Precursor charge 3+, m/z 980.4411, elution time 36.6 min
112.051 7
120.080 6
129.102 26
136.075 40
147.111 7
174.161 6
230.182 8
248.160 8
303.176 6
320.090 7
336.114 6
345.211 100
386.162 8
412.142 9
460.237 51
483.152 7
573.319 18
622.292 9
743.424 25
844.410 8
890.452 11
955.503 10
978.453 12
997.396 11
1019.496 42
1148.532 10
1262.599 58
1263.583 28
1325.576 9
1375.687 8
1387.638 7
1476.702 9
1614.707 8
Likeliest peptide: AGEGNYGYNAATGVYGDM[+15.9949]IEM[+15.9949]GILDPTK
Probability: 0.90
Modifications: oxidation on M18 and oxidation on M21
Chemical formula: C126H191N31O46S2
Explained intensity: 78%
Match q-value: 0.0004
Residues whose order the peaks leave open: A1-A10, A11-V14, Y15-I19, G22-I23
Peaks accounted for: 345.211 = y3, 1262.599 = y11-NH3, 460.237 = y4, 1019.496 = y9, 136.075 = Y immonium, 129.102 = y1-H2O, 743.424 = y7, 573.319 = y5, 890.452 = y8, 997.396 = b10, 955.503 = y9-CH4SO, 1325.576 = b14, 412.142 = b5-NH3, 1614.707 = y14, 248.160 = y2, 483.152 = internal YGDM[+15.9949], 147.111 = y1, 320.090 = internal GDM[+15.9949], 336.114 = internal YGD

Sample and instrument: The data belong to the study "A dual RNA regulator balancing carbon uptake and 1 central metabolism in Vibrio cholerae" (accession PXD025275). The sample material stems from Vibrio cholerae O1 biovar El Tor str. N16961. Recorded for this sample: material: cell lysate immunoprecipitate; genotype: wild type with SPA-tagged vcdP over-expression plasmid; treatment: anti-FLAG pull-down; medium: LB; time: mid-log phase. Proteolysis was carried out with trypsin. Recorded with HCD fragmentation (instrument: Q Exactive Plus).